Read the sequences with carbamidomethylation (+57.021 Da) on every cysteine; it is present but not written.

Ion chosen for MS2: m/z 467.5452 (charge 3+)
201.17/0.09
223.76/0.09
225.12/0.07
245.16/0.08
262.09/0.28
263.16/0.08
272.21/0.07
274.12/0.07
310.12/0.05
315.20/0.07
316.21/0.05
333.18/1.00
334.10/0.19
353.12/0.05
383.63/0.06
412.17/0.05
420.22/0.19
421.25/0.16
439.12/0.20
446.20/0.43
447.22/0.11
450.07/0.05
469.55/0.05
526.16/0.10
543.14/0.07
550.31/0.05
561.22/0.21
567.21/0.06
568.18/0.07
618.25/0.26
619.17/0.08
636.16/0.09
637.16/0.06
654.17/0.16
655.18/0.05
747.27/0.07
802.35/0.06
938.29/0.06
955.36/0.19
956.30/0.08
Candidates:
1. DWHSQEGDIASR (very high, 99%)
Modifications: none | Calculated monoisotopic mass: 1399.6117 Da | Mass error: +1.5 ppm | Cleavages seen: 9 of 11 | From protein: Asparagine synthetase [glutamine-hydrolyzing] 2 (asnH, P42113) | Species: Bacillus subtilis | Order not shown by the fragments: D1-W2, S11-R12
Labelled peaks: 333.18 y3, 446.20 y4, 262.09 y2, 618.25 y6, 561.22 y5, 439.12 b3, 955.36 b8, 654.17 b5, 447.22 y4 iso1, 526.16 b4, 223.76 y4++, 636.16 b5-H2O, 245.16 y2-NH3, 956.30 b8 iso1, 619.17 y6 iso1, 274.12 a2, 543.14 y5-H2O, 315.20 y3-H2O, 747.27 y7, 938.29 b8-NH3, 310.12 y6++, 655.18 b5 iso1, 550.31 y10++

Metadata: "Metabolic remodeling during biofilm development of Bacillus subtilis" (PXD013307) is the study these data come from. Sample: Bacillus subtilis subsp. subtilis NCIB 3610 = ATCC 6051 = DSM 10. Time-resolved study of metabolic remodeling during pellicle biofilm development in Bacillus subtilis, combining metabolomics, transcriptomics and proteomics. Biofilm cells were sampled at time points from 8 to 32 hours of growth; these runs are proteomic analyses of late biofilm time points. Experimental condition: strain: NCIB 3610; material: pellicle biofilm cells; time: 32 h. Digestion protease: trypsin. Fragmentation was carried out by HCD. Fragment masses are of low resolution, good to about 0.5 m/z.